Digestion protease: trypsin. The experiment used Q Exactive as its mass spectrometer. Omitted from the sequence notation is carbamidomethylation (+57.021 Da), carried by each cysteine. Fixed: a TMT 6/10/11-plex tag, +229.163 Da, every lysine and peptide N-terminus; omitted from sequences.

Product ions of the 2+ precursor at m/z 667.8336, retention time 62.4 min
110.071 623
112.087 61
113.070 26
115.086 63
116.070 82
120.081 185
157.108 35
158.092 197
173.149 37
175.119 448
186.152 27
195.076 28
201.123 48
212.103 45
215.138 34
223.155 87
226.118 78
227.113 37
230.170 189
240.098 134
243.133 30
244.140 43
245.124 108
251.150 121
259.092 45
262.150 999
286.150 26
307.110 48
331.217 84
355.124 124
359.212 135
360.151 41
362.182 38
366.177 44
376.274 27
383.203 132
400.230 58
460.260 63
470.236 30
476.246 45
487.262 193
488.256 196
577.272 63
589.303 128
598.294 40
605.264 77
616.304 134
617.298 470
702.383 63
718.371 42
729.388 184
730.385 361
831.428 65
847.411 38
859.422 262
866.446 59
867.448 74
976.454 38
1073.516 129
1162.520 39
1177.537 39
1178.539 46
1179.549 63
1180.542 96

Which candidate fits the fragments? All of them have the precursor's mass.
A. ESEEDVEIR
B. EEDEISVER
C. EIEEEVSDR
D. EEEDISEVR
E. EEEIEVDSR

Choose E, EEEIEVDSR. In terms of matched b and y ions, the counts are 3 for A, 5 for B, 6 for C, 7 for D and 12 for E.

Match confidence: 0.99
Ions assigned: 175.119 = y1, 262.150 = y2, 476.246 = y4, 718.371 = y6, 847.411 = y7, 976.454 = y8, 359.212 = b1, 488.256 = b2, 617.298 = b3, 730.385 = b4, 859.422 = b5, 1073.516 = b7, 157.108 = y1-H2O, 158.092 = y1-NH3, 244.140 = y2-H2O, 245.124 = y2-NH3, 360.151 = y3-NH3, 331.217 = a1, 460.260 = a2, 589.303 = a3, 702.383 = a4, 831.428 = a5, 215.138 = int EI-CO, 243.133 = int EI, 259.092 = int EE, 112.087 = immonium R-NH3, 230.170 = cleaved tag